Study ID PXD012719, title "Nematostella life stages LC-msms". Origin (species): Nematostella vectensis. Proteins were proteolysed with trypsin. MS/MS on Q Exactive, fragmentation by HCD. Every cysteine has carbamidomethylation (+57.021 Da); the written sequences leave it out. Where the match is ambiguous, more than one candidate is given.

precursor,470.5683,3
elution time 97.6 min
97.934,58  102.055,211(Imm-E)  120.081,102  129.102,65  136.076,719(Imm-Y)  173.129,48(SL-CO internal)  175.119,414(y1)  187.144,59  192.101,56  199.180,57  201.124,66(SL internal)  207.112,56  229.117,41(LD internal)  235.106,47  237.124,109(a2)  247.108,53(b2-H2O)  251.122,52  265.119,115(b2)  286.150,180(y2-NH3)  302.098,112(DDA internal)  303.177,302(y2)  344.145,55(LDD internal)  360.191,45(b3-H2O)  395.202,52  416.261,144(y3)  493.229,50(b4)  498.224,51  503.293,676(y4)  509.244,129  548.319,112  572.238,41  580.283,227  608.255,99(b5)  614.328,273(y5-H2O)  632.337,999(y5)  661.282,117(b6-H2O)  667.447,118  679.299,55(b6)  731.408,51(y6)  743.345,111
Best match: YTLDDAVESLQR - 99%
Chemical formula: C60H96N16O23
Calculated monoisotopic mass: 1408.6834 Da
Precursor mass error: -0.2 ppm
Matched intensity: 78%
Bonds covered: 9 of 11
Order taken from the database: Y1-T2, L3-D4